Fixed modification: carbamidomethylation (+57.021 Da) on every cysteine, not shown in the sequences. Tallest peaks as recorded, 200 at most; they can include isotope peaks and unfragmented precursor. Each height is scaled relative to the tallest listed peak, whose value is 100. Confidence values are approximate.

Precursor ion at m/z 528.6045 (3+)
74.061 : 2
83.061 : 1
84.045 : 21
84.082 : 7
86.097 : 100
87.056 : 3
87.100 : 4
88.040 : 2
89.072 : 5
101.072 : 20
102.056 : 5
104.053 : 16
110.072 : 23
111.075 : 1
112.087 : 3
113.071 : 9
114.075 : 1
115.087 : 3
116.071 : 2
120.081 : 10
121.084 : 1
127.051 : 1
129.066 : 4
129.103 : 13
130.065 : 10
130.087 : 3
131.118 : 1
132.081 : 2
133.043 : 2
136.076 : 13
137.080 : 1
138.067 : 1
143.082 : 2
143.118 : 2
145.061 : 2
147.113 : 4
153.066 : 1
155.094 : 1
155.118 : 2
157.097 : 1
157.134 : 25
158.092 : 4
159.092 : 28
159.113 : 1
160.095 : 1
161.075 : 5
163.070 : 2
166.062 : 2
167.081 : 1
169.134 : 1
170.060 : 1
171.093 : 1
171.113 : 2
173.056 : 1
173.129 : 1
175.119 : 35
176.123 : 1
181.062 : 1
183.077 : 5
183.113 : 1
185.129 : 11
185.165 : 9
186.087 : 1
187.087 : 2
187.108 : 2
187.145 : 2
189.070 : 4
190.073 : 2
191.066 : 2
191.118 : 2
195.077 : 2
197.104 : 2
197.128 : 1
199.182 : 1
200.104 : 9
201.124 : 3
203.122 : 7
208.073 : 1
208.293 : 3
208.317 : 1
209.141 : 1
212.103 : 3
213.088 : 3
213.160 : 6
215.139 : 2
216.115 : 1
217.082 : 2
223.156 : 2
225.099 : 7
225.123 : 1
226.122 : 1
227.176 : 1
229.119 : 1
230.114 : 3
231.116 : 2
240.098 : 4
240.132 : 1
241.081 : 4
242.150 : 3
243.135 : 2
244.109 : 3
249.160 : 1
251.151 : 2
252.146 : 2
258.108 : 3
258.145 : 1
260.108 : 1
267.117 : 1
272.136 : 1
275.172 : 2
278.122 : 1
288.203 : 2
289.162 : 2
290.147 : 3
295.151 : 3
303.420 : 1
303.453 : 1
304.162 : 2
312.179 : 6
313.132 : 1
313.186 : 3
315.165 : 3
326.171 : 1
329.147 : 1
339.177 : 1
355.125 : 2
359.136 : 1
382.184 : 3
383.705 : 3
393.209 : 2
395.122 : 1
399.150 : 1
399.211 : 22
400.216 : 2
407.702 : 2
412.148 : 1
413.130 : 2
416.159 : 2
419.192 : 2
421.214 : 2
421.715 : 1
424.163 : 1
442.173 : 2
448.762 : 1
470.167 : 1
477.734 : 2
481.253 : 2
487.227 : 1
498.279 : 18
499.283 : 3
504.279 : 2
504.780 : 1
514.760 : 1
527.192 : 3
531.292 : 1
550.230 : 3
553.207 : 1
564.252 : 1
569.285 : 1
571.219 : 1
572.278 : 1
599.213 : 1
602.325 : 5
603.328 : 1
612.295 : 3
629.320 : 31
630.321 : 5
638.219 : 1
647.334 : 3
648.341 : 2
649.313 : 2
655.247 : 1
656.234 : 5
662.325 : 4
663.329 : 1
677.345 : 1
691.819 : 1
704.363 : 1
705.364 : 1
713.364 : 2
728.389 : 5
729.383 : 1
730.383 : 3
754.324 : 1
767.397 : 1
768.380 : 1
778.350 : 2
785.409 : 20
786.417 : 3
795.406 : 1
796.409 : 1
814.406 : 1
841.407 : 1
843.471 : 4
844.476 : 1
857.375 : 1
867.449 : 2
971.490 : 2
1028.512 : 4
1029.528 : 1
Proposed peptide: LAQENGWGVMVSHR
ID confidence: 99%
Modifications: none | Error: +15.3 ppm | Bond coverage: 10 of 13 | Measured neutral mass: 1582.792 Da
Peak annotations:
84.045	immonium E-H2O
86.097	immonium L/I
87.056	immonium N
87.100	immonium L/I M+1
101.072	immonium Q
102.056	immonium E
104.053	immonium M
110.072	immonium H
111.075	immonium H M+1
112.087	immonium R-NH3
129.103	internal GV-CO
157.097	internal GV
157.134	a2+
158.092	y1-NH3+
159.092	immonium W
159.113	internal VS-CO
160.095	immonium W M+1
175.119	y1+
176.123	y1+ M+1
185.129	b2+
187.108	internal VS
197.104	internal SH-CO
200.104	internal AQ
203.122	internal VM-CO
216.115	internal GW-CO
225.099	internal SH
230.114	internal QE-CO
231.116	internal VM
240.098	internal QE-H2O
244.109	internal GW
258.108	internal QE
295.151	y2-NH3+
312.179	y2+
315.165	y5++
329.147	internal AQE
382.184	y3-NH3+
393.209	y7++
399.211	y3+
400.216	y3+ M+1
477.734	y8-NH3++
481.253	y4-NH3+
498.279	y4+
499.283	y4+ M+1
514.760	y9++
612.295	y5-NH3+
629.320	y5+
630.321	y5+ M+1
691.819	y12-NH3++
728.389	y6+
767.397	y7-H2O+
768.380	y7-NH3+
785.409	y7+
786.417	y7+ M+1
971.490	y8+
1028.512	y9+

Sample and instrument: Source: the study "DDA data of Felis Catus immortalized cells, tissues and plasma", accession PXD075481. The sample material stems from Felis catus. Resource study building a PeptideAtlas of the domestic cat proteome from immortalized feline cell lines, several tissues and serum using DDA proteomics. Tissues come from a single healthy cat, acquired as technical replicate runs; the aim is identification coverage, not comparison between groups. Sample conditions: material: brain tissue; health: healthy. The peptides result from digestion with trypsin. Run on Q Exactive HF, fragmented with HCD.